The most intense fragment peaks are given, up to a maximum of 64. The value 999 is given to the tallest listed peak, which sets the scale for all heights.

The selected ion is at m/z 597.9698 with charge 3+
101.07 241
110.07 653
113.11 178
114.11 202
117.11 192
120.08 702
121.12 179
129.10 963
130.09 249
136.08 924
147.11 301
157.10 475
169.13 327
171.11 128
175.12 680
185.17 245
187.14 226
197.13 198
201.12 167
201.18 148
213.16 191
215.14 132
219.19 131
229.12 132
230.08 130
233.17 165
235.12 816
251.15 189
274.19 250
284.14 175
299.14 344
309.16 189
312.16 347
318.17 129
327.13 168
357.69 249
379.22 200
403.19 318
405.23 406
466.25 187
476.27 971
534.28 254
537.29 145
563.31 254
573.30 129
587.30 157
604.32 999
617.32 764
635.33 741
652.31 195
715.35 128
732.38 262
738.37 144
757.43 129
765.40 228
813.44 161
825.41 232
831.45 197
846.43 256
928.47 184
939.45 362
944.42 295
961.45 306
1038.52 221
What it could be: {"HPWITPVDNQQAMVR": "99%"}
Elemental formula: C79H122N24O22S | Error: -0.6 ppm | Matched intensity: 56% | Precursor neutral mass: 1790.888 Da
Ion assignments: 604.32 is y5, 476.27 is y4, 235.12 is b2, 617.32 is b5-H2O, 635.33 is b5, 175.12 is y1, 110.07 is imm H, 405.23 is y3, 312.16 is PVD internal, 169.13 is PV-CO internal, 403.19 is b3-H2O, 961.45 is y8, 944.42 is y8-NH3, 732.38 is b6, 846.43 is y7, 534.28 is b4, 274.19 is y2, 357.69 is b6-H2O++, 101.07 is imm Q, 187.14 is IT-CO internal, 197.13 is PV internal, 831.45 is b7, 309.16 is b5-H2O++, 928.47 is b8-H2O, 284.14 is PW internal, 813.44 is b7-H2O, 587.30 is y5-NH3, 215.14 is IT internal, 230.08 is DN internal, 318.17 is b5++, 715.35 is y6-NH3

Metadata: Material from Homo sapiens was analysed. Conditions of this sample: material: kidney tissue; method: LC-MS/MS, Q Exactive HF. Peptides were generated by digestion with trypsin. Fragmentation = HCD.